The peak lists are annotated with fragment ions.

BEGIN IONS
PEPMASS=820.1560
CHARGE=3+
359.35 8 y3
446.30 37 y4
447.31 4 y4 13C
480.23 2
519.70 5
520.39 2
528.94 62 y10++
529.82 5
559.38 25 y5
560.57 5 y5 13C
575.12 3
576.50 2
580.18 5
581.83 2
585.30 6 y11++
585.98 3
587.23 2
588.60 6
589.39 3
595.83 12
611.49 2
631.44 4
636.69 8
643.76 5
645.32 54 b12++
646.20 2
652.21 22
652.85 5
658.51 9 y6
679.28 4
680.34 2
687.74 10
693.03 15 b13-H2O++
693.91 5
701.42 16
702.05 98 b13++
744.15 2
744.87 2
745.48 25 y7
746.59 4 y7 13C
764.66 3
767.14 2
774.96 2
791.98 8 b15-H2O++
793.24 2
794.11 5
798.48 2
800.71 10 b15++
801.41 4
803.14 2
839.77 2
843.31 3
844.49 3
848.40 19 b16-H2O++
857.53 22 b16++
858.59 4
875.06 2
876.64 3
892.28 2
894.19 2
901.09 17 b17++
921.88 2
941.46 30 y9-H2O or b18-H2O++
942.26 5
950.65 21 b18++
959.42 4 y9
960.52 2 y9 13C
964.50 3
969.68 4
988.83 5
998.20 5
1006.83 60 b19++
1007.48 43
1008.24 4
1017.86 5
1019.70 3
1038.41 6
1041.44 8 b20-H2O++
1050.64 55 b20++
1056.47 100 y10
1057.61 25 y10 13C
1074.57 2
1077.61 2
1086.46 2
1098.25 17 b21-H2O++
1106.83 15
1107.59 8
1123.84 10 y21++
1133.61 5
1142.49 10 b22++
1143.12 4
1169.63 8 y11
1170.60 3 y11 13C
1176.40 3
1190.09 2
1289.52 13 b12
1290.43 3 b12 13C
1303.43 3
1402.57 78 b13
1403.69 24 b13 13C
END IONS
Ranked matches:
1. VLGNVDTLHNILIPTLSVLSIAR, probability 99%
Error: +5.8 ppm; Share of listed intensity explained: 74%; Backbone bonds with an ion: 11 of 22; Taxon: Oryza sativa; Observed mass: 2457.446 Da

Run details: Taxon: Oryza sativa. Tryptic digests of cultured rice cell proteins, optionally fractionated by SCX or IEF; nanoLC-MS/MS on an LTQ Orbitrap hybrid ion trap-orbitrap. Sample details: material: undifferentiated cultured cells; extract: tryptic digest; fraction: IEF fraction 5. Protease: trypsin. The instrument was LTQ Orbitrap. MS2 resolution: low (0.5 m/z tolerance).